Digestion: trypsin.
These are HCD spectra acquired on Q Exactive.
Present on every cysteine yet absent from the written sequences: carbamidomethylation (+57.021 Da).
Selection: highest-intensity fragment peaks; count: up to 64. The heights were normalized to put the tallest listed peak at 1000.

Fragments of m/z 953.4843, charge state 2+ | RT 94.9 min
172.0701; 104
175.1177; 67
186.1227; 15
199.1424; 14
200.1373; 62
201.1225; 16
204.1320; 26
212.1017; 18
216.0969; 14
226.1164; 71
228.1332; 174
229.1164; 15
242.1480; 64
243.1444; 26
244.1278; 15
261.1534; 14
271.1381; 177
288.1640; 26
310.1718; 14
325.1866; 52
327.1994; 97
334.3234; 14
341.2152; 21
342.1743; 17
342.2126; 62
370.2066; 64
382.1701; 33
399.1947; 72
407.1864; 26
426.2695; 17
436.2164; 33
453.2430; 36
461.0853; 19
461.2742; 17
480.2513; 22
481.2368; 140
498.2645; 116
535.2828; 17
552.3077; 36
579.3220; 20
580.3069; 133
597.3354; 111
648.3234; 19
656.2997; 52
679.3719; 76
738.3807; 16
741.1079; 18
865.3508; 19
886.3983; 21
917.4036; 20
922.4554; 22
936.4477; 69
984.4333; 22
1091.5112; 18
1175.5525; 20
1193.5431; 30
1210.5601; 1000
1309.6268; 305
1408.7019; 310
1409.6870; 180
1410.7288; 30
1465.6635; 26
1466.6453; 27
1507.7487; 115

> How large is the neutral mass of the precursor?
Neutral mass = 2 × (m/z − 1.00728) = 1904.954 Da.

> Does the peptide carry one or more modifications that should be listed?
No, none.

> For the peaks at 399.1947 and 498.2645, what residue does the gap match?
The gap is 99.0698, which matches valine (V), residue mass 99.0684.

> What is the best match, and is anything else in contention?
GNVQVVVPNLTESYGSSR
Match confidence: confident, 98%
Not ruled out: n/a

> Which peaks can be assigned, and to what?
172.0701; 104 b2+
175.1177; 67 y1+
186.1227; 15 none
199.1424; 14 internal VV
200.1373; 62 internal VQ-CO
201.1225; 16 none
204.1320; 26 none
212.1017; 18 internal PN
216.0969; 14 none
226.1164; 71 none
228.1332; 174 internal VQ
229.1164; 15 none
242.1480; 64 none
243.1444; 26 a3+
244.1278; 15 none
261.1534; 14 none
271.1381; 177 b3+
288.1640; 26 none
310.1718; 14 none
325.1866; 52 internal PNL
327.1994; 97 internal VQV
334.3234; 14 none
341.2152; 21 none
342.1743; 17 internal NVQ
342.2126; 62 none
370.2066; 64 none
382.1701; 33 b4-NH3+
399.1947; 72 b4+
407.1864; 26 none
426.2695; 17 internal VQVV
436.2164; 33 none
453.2430; 36 none
461.0853; 19 none
461.2742; 17 none
480.2513; 22 b5-H2O+
481.2368; 140 b5-NH3+
498.2645; 116 b5+
535.2828; 17 none
552.3077; 36 none
579.3220; 20 b6-H2O+
580.3069; 133 b6-NH3+
597.3354; 111 b6+
648.3234; 19 none
656.2997; 52 y6+
679.3719; 76 b7-NH3+
738.3807; 16 none
741.1079; 18 none
865.3508; 19 none
886.3983; 21 none
917.4036; 20 none
922.4554; 22 none
936.4477; 69 none
984.4333; 22 none
1091.5112; 18 none
1175.5525; 20 none
1193.5431; 30 y11-NH3+
1210.5601; 1000 y11+
1309.6268; 305 y12+
1408.7019; 310 y13+
1409.6870; 180 none
1410.7288; 30 none
1465.6635; 26 none
1466.6453; 27 none
1507.7487; 115 y14+

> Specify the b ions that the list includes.
b2, b3, b4, b5 and b6.

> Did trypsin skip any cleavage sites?
None present.

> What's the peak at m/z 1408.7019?
mz=1408.7019; ion=y13+; description=the last 13 residues (VVPNLTESYGSSR), charge 1+

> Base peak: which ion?
At m/z 1210.5601 the ion is y11+, which denotes the last 11 residues (PNLTESYGSSR), charge 1+.